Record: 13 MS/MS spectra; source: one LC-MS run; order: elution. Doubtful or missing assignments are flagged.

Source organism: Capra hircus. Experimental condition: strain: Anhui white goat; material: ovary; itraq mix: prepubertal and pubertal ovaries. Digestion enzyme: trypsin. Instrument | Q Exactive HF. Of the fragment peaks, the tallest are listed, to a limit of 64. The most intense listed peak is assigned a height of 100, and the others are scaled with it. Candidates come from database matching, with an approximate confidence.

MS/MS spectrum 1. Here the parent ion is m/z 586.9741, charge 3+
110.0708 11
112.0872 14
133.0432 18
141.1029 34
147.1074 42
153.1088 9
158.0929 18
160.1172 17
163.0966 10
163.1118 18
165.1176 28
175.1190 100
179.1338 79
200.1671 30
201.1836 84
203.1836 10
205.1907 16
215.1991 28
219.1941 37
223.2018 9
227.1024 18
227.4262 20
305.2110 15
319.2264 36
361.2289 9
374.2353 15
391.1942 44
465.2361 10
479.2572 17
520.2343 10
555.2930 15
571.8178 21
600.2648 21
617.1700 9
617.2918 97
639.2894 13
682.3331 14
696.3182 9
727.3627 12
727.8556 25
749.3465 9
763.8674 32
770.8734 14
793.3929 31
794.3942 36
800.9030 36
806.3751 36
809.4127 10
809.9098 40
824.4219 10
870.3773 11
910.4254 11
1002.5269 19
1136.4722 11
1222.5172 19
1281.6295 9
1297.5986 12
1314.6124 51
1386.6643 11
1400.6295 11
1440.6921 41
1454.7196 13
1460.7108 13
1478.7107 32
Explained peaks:
mz,ion
112.0872,imm R-NH3
133.0432,imm C(cam)
158.0929,y1-NH3
175.1190,y1
305.2110,tag ion
391.1942,y3
479.2572,b1
520.2343,y4
571.8178,b4^2+
600.2648,y5-NH3
617.2918,y5
639.2894,b2
682.3331,a3
First choice: (itraq8)-C(pam)C(cam)AK(itraq8)PESER
Probability correct: 0.90
Runners-up: nothing close

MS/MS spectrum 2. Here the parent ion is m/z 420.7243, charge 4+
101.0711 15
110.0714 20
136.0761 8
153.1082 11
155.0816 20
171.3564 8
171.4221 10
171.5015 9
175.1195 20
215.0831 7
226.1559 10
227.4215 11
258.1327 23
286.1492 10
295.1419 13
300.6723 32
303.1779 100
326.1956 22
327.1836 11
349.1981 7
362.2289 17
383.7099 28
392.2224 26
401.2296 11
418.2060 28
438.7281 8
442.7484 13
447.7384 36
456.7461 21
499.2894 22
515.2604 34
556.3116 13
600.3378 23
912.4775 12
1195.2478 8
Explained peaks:
mz,ion
101.0711,imm Q
110.0714,imm H
155.0816,internal PG
175.1195,y1
258.1327,y4^2+
286.1492,y2-NH3
300.6723,b3^2+
303.1779,y2
349.1981,b4^2+
362.2289,b1
383.7099,b5-H2O^2+
418.2060,y3
447.7384,b6-H2O^2+
456.7461,b6^2+
499.2894,b2
515.2604,y4
600.3378,b3
912.4775,b6
First choice: (itraq8)-GHTPSQPGVPN(deam)QR
Probability correct: 0.90
Runners-up: nothing close

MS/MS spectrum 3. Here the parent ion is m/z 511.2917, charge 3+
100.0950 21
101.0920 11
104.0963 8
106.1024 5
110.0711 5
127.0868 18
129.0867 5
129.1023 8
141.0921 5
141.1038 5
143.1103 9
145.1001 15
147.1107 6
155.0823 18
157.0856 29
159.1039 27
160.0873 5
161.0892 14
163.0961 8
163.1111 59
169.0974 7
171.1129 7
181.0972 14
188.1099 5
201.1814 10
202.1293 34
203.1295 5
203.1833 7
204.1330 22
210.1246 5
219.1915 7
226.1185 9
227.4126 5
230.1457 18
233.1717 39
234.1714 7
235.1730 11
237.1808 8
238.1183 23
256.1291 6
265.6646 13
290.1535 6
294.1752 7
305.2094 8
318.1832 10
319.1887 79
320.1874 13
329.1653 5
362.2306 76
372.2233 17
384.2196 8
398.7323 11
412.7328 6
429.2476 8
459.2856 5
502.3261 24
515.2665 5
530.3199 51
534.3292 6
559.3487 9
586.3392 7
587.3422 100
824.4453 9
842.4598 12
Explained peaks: none made
First choice: not identified

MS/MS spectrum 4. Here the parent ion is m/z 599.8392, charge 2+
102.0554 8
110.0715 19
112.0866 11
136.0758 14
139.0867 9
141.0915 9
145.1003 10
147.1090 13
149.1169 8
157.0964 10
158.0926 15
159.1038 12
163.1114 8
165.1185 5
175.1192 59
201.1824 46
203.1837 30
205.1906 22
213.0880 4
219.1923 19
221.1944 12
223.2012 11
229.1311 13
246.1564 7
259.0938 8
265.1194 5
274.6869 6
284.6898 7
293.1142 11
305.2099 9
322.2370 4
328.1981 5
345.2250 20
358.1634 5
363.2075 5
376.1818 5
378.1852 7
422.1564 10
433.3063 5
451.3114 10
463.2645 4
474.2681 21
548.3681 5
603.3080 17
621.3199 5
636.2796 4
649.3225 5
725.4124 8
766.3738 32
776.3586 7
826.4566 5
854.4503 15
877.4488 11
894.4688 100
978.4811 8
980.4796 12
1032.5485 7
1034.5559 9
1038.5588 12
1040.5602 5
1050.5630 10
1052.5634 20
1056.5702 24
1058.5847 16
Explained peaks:
mz,ion
102.0554,imm E
112.0866,imm R-NH3
136.0758,imm Y
158.0926,y1-NH3
175.1192,y1
229.1311,y2-NH3
246.1564,y2
328.1981,y3-NH3
345.2250,y3
358.1634,internal EEV
422.1564,internal YEE
433.3063,b1
474.2681,y4
603.3080,y5
725.4124,b3
766.3738,y6
826.4566,a4
854.4503,b4
First choice: (itraq8)-KYEEVAR
Probability correct: 0.90
Runners-up: nothing close

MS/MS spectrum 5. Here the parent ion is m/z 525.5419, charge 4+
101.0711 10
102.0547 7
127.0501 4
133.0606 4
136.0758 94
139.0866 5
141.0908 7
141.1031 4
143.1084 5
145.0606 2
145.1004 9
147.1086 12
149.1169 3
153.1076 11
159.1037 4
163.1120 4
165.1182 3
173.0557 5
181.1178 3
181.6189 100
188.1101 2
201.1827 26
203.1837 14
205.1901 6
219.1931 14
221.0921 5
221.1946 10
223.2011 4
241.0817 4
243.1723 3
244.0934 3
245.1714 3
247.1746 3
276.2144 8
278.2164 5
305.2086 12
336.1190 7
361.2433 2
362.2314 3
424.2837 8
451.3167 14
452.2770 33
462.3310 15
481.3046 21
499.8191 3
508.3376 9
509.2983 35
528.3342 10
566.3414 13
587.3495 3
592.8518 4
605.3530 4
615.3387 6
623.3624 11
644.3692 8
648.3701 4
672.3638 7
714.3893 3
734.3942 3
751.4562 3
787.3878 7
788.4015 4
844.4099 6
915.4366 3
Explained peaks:
mz,ion
101.0711,imm Q
102.0547,imm E
136.0758,imm Y
305.2086,tag ion
336.1190,internal YGD
424.2837,a1
451.3167,y1
452.2770,b1
528.3342,y3^2+
587.3495,a2
592.8518,y4^2+
605.3530,y2-H2O
615.3387,b2
623.3624,y2
644.3692,a3
648.3701,y5-NH3^2+
672.3638,b3
714.3893,y6^2+
734.3942,y7-NH3^2+
787.3878,b4
915.4366,b5
First choice: (itraq8)-FYGDQEK(itraq8)D(cam)K(itraq8)
Probability correct: 0.65
Runners-up: (itraq8)-FYGDQE(cam)K(itraq8)DK(itraq8) (confidence 0.10)
Same sequence; the site is what is uncertain.

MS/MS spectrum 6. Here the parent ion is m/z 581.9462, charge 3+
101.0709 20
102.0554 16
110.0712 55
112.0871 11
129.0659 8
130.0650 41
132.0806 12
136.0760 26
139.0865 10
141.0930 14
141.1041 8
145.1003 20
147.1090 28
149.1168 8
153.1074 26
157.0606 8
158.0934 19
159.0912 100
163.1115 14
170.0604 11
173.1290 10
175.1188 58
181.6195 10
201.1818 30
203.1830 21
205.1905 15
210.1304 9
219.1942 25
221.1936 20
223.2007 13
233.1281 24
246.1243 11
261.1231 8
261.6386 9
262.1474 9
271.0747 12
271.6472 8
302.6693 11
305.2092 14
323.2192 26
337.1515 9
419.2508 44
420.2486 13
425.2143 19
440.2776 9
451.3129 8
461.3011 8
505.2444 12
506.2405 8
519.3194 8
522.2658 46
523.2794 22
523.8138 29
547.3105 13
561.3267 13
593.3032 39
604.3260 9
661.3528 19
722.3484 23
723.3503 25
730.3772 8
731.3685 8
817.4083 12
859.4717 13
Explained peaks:
mz,ion
101.0709,imm Q
102.0554,imm E
112.0871,imm R-NH3
136.0760,imm Y
158.0934,y1-NH3
159.0912,imm W
175.1188,y1
261.6386,y4^2+
262.1474,y2
305.2092,tag ion
419.2508,b1
425.2143,y3
505.2444,y4-NH3
519.3194,a2
522.2658,y4
547.3105,b2
593.3032,y5
604.3260,b3
661.3528,b4
722.3484,y6
723.3503,y6 iso1
730.3772,b5-H2O
731.3685,b5-NH3
817.4083,b6-H2O
First choice: (itraq8)-NQGGSSWEAPYSR picked at isotope +1
Probability correct: 0.90
Runners-up: nothing close

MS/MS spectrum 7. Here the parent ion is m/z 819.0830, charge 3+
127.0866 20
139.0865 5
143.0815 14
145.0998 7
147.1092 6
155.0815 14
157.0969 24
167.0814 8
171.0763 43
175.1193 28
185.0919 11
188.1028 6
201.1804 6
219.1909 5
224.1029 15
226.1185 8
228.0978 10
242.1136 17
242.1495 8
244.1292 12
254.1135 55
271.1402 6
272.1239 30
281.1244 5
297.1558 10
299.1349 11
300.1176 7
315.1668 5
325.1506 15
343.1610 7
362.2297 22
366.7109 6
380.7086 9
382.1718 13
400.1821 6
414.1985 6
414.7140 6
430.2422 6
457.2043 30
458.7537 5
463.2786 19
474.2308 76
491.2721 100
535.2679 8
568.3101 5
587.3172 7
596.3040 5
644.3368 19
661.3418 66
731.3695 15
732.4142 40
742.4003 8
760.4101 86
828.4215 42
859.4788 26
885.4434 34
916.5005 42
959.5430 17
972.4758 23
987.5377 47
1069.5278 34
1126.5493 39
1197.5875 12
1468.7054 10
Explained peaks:
mz,ion
127.0866,internal GP-CO
143.0815,internal P(ox)G-CO
155.0815,internal GP
157.0969,internal GV
171.0763,internal P(ox)G
175.1193,y1
185.0919,internal AP(ox)
226.1185,internal AGP
242.1136,internal GAP(ox)
254.1135,internal P(ox)GT-H2O
272.1239,internal P(ox)GT
299.1349,internal GAP(ox)G
300.1176,internal EP(ox)G
343.1610,internal AP(ox)GT
400.1821,internal P(ox)GTAG
414.7140,y8^2+
457.2043,y4-NH3
463.2786,a2
474.2308,y4
491.2721,b2
535.2679,y11^2+
587.3172,y5
644.3368,y6
661.3418,b4
731.3695,y7
742.4003,b5-H2O
760.4101,b5
828.4215,y8
859.4788,b6
885.4434,y9
916.5005,b7
959.5430,a8
972.4758,y10
987.5377,b8
1069.5278,y11
1126.5493,y12
1197.5875,y13
1468.7054,y16
First choice: (itraq8)-GEP(ox)GVVGAP(ox)GTAGPSGPSGLP(ox)GER
Probability correct: 0.75
Runners-up: nothing close

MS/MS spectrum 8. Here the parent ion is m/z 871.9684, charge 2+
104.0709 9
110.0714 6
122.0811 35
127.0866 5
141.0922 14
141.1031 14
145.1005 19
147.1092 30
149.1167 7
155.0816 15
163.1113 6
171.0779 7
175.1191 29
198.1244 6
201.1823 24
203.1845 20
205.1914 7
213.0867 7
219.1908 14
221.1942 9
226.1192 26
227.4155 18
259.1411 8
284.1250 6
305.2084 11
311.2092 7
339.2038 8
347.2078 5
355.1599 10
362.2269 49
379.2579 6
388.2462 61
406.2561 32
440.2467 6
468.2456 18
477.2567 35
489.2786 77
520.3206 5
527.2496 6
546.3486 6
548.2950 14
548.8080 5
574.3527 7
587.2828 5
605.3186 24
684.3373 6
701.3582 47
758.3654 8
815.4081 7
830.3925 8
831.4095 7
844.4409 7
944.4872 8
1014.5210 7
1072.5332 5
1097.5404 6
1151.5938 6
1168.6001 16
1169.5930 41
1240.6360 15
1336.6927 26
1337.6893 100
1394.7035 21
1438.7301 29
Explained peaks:
mz,ion
175.1191,y1
226.1192,internal APG
259.1411,y2-NH3
284.1250,internal PDA
339.2038,internal PGAL
347.2078,y3
355.1599,internal PDAA
406.2561,b1
468.2456,internal PGALE
489.2786,y5
527.2496,internal PDAAAT
546.3486,a3
574.3527,b3
587.2828,y6-NH3
684.3373,y7-NH3
701.3582,y7
830.3925,y8
1014.5210,y10
1168.6001,y12
1336.6927,y14
1337.6893,y14 iso1
First choice: (itraq8)-TPAPGALEPDAAATR picked at isotope +1
Probability correct: 0.99
Runners-up: nothing close

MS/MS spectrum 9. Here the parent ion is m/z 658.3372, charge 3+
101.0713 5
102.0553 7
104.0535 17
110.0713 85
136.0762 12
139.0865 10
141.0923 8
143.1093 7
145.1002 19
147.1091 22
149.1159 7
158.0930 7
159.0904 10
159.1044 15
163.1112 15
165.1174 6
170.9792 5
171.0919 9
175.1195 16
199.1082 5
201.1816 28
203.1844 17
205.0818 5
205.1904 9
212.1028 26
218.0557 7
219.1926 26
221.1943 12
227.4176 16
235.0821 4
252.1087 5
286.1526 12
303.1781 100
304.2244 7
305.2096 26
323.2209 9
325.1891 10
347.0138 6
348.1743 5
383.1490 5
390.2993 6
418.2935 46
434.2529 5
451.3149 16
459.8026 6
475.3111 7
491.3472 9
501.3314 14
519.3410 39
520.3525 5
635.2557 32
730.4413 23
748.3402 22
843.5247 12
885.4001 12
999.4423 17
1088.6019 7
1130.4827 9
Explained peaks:
mz,ion
101.0713,imm Q
104.0535,imm M
110.0713,imm H
158.0930,y1-NH3
175.1195,y1
199.1082,internal TP
212.1028,internal PN
252.1087,internal NH
286.1526,y2-NH3
303.1781,y2
325.1891,internal PNL
383.1490,internal MNH
390.2993,a1
418.2935,b1
491.3472,a2
501.3314,b2-H2O
519.3410,b2
635.2557,y5
730.4413,b4
748.3402,y6
843.5247,b5
885.4001,y7
999.4423,y8
1088.6019,b7
1130.4827,y9
First choice: (itraq8)-ITPNLMNHLC(cam)GN(deam)QR
Probability correct: 0.99
Runners-up: nothing close

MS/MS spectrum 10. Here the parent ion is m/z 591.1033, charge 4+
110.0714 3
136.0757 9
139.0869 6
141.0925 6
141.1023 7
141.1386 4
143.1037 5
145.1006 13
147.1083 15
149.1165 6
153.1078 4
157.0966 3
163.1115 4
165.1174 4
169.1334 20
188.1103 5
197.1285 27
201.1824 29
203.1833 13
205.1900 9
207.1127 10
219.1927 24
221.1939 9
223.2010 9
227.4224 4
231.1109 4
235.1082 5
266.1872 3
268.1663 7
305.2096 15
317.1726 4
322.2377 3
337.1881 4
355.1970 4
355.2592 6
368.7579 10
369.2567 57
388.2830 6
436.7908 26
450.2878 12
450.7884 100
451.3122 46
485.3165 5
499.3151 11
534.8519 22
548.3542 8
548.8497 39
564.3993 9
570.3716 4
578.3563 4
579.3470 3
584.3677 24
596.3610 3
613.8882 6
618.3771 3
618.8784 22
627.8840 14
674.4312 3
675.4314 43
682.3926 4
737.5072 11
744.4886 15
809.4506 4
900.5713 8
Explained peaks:
mz,ion
136.0757,imm Y
169.1334,internal PV-CO
197.1285,internal PV
207.1127,internal SF-CO
235.1082,internal SF
268.1663,internal PVA
305.2096,tag ion
355.1970,internal PVAS
369.2567,b1^2+
450.7884,b2^2+
451.3122,y1
499.3151,b3^2+
548.8497,b4^2+
564.3993,y2
584.3677,b5^2+
618.8784,b6-H2O^2+
627.8840,b6^2+
737.5072,b1
744.4886,y4
809.4506,b9^2+
900.5713,b2
First choice: (itraq8)-K(itraq8)YPVASFTDPT(-h2o)LK(itraq8)
Probability correct: 0.85
Runners-up: nothing close

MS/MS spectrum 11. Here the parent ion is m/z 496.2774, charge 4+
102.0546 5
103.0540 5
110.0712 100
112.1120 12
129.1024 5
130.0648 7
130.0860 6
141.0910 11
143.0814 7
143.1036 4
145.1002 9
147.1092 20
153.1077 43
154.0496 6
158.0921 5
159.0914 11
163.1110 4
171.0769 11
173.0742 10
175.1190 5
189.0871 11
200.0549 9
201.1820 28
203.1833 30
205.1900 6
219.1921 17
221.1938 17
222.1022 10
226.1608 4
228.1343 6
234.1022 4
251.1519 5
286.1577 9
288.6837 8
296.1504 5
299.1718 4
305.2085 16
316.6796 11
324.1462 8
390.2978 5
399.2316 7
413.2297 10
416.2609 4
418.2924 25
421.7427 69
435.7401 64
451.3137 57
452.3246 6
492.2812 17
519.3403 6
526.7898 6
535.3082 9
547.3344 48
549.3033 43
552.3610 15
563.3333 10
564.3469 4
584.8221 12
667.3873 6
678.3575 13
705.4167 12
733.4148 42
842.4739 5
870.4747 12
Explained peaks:
mz,ion
102.0546,imm E
110.0712,imm H
159.0914,imm W
226.1608,y1^2+
228.1343,internal LN
299.1718,internal LNA
305.2085,tag ion
390.2978,a1
418.2924,b1
435.7401,b4^2+
451.3137,y1
492.2812,b5^2+
519.3403,a2
547.3344,b2
549.3033,b6^2+
552.3610,y2
584.8221,b7^2+
667.3873,y3
705.4167,a3
733.4148,b3
842.4739,a4
870.4747,b4
First choice: (itraq8)-IEWHLNAFN(deam)TK(itraq8)
Probability correct: 0.90
Runners-up: nothing close

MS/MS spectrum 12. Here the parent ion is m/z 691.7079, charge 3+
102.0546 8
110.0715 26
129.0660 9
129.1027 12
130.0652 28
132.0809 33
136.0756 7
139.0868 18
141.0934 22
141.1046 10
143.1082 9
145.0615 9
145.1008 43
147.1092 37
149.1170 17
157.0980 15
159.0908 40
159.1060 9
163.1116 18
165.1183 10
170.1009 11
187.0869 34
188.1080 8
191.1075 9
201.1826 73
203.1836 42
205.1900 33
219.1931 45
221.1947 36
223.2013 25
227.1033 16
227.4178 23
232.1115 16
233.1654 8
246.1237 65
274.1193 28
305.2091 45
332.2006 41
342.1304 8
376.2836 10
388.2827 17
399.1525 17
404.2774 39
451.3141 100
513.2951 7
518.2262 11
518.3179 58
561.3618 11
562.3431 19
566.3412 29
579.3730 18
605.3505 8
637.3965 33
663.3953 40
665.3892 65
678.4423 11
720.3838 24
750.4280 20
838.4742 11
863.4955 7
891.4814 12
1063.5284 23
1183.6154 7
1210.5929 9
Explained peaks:
mz,ion
102.0546,imm E
305.2091,tag ion
332.2006,y3^2+
376.2836,a1
404.2774,b1
451.3141,y1
518.3179,b2
566.3412,y2
637.3965,a3
663.3953,y3
665.3892,b3
750.4280,y4
891.4814,b5
1063.5284,b7
1210.5929,b8
First choice: (itraq8)-VNFPEN(deam)GFLSPDK(itraq8)
Probability correct: 0.90
Runners-up: nothing close

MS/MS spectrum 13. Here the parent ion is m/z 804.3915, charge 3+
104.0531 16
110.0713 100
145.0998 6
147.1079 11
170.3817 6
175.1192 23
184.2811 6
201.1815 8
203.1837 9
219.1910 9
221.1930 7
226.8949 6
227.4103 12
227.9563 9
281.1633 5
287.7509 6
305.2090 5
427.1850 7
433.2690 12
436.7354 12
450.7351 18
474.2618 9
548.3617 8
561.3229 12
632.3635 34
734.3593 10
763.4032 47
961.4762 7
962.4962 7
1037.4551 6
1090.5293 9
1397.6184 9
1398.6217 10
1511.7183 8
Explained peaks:
mz,ion
104.0531,imm M
110.0713,imm H
175.1192,y1
305.2090,tag ion
433.2690,b1
450.7351,b5^2+
474.2618,y4
561.3229,b2
632.3635,b3
734.3593,y6
763.4032,b4
961.4762,y8
1090.5293,y9
1397.6184,y11
1398.6217,y11 iso1
First choice: (itraq8)-QQAMHLC(cam)FENLMEGIER picked at isotope +1
Probability correct: 0.99
Runners-up: nothing close